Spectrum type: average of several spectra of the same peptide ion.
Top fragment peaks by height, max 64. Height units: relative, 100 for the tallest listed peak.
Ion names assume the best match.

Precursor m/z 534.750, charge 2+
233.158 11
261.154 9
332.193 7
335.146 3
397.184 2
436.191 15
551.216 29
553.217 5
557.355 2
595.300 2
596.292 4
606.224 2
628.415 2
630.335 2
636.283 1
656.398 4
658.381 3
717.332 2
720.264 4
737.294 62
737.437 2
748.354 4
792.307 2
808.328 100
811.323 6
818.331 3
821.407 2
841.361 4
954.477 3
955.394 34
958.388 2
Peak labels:
a2+: 233.158
b2+: 261.154
b3+: 332.193
y2+: 335.146
y3+: 436.191
y4+: 551.216
y5-NH3+: 720.264
y5+: 737.294
y6+: 808.328
y7+: 955.394
Candidate: LFAWDTC[Carbamidomethyl]R - very strong
Modifications: carbamidomethylation on C7; Chemical formula: C48H69N13O13S; Matched intensity: 82%; Order not fixed by the main ion series: C7-R8

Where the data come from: Sample: Zea mays. The fragmentation method was CID.